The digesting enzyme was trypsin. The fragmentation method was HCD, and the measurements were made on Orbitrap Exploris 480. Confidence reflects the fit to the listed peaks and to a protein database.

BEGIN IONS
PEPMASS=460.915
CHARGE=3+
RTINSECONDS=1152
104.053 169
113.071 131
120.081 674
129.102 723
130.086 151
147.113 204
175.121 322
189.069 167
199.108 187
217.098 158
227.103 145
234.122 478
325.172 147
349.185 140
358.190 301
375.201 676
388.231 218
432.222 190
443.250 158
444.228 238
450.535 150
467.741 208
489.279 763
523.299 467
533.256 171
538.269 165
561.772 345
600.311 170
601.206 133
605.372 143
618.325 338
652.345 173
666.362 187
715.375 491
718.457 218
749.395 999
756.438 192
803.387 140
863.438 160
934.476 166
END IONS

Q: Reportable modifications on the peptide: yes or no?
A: No, there is none to report.

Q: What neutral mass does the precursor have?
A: 1379.723 Da. Working: subtract the proton mass 1.00728 from the m/z, then multiply by 3.

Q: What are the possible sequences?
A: {"KFKFDPETVNR": "99%"}

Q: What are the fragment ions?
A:
120.081 → immonium F
175.121 → y_1
325.172 → b_5-NH3++
349.185 → y_6-H2O++
358.190 → y_6++
388.231 → y_3
489.279 → y_4
538.269 → internal FKFD
600.311 → y_5-H2O
618.325 → y_5
666.362 → b_5
715.375 → y_6
Likely co-fragmented peptide: NFGMANPEGYRK/3 at m/z 461.89, with y_1 147.113, y_4 523.299, y_5 652.345, y_6 749.395, y_7 863.438, y_8 934.476